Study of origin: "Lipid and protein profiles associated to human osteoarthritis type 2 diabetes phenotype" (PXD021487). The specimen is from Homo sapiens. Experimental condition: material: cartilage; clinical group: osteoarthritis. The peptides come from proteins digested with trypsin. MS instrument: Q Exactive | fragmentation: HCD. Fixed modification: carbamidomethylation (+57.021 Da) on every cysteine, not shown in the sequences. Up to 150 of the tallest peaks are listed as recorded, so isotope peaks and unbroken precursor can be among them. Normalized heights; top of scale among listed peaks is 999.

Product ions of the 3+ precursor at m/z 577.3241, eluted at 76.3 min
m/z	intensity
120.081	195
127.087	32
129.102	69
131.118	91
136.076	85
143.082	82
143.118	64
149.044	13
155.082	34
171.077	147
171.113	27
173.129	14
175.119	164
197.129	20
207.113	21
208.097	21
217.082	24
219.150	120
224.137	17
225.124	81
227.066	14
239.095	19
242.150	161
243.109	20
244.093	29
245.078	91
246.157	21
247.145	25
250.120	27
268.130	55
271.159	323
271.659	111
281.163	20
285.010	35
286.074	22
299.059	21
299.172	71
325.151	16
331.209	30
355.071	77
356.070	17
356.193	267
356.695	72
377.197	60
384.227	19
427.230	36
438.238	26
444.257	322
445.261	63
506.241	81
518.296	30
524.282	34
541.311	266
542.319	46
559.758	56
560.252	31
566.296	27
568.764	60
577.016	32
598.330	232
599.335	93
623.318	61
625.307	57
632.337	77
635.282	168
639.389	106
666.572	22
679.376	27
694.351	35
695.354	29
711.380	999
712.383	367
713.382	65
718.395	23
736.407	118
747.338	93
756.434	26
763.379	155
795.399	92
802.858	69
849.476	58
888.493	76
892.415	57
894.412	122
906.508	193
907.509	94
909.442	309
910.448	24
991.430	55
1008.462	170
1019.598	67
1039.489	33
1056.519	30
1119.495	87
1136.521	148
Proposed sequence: GLLGP[+15.9949]KGPP[+15.9949]GIP[+15.9949]GPP[+15.9949]GVR
Assignment confidence: more likely than not, 65%
Runners-up: GLLGPKGP[+15.9949]P[+15.9949]GIP[+15.9949]GPP[+15.9949]GVR (less likely, 5%)
Localization is not certain.
Marked peaks (best match): y7+ = 711.380; y7+ isotope = 712.383; y5++ = 271.159; y4+ = 444.257; y7++ = 356.193; y5+ = 541.311; y6+ = 598.330; b10+ = 906.508; y1+ = 175.119; internal-P[+15.9949]K = 242.150; internal-GP[+15.9949] = 171.077; y5++ isotope = 271.659; b7+ = 639.389; b10+ isotope = 907.509; y6+ isotope = 599.335; internal-GP[+15.9949]-CO = 143.082; b10-H2O+ = 888.493; y7++ isotope = 356.695; internal-GP[+15.9949]K = 299.172; b11+ = 1019.598; y7+ 2nd isotope = 713.382; a2+ = 143.118; y4+ isotope = 445.261; b9+ = 849.476; internal-GPP[+15.9949] = 268.130; y5+ isotope = 542.319; y4-NH3+ = 427.230; y7-NH3+ = 694.351; y5-NH3+ = 524.282; internal-GP = 155.082; internal-GP-CO = 127.087; y3+ = 331.209; y7-NH3+ isotope = 695.354; b2+ = 171.113; y12-NH3++ = 566.296; internal-GPP[+15.9949]G = 325.151